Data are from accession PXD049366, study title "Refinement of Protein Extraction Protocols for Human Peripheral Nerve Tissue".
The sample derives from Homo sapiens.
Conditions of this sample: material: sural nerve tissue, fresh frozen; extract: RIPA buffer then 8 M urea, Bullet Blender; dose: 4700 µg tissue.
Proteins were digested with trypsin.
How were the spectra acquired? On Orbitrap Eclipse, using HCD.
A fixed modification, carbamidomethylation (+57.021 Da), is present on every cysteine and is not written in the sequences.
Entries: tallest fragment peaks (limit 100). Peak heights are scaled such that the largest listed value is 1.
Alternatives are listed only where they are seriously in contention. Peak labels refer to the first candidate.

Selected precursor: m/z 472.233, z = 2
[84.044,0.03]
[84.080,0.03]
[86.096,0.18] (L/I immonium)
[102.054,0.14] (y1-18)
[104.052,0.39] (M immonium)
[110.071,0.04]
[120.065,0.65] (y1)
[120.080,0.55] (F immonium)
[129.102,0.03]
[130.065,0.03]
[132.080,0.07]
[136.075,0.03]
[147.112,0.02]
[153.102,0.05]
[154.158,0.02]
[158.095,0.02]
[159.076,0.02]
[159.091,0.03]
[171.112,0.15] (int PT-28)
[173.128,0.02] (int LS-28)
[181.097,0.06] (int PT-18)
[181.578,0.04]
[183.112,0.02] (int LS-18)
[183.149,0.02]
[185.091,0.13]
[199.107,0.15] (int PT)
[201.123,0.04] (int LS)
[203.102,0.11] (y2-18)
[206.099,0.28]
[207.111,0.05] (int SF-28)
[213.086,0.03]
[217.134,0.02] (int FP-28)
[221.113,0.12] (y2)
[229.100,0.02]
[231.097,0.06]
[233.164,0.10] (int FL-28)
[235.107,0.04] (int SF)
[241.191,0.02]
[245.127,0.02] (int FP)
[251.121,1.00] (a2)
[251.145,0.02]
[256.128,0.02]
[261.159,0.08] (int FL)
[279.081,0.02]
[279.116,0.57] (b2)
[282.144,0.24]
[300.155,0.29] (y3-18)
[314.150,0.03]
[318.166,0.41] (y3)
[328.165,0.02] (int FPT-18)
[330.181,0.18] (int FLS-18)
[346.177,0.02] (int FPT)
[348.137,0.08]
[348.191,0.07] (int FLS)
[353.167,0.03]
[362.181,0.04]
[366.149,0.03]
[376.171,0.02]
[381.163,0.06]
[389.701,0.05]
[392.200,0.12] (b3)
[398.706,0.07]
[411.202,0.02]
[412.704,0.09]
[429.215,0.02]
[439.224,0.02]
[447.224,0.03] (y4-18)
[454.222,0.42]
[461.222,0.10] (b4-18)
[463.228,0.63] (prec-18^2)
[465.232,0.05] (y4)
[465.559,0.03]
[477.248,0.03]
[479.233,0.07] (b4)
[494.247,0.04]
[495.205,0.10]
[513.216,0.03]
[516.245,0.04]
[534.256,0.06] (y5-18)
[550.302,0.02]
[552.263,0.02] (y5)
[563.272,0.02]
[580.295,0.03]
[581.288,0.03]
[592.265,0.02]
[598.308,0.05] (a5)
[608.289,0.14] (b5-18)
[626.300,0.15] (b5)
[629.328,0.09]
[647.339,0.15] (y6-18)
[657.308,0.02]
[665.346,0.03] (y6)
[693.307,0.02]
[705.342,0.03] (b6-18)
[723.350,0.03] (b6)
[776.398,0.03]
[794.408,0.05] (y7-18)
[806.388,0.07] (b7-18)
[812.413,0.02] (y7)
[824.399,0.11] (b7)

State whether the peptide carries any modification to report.
No, there is none to report.

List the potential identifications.
MFLSFPTT (confidence 99%)

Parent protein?
Hemoglobin subunit alpha (HBA1, P69905), residues 33 to 40 (shared; other genes: 1).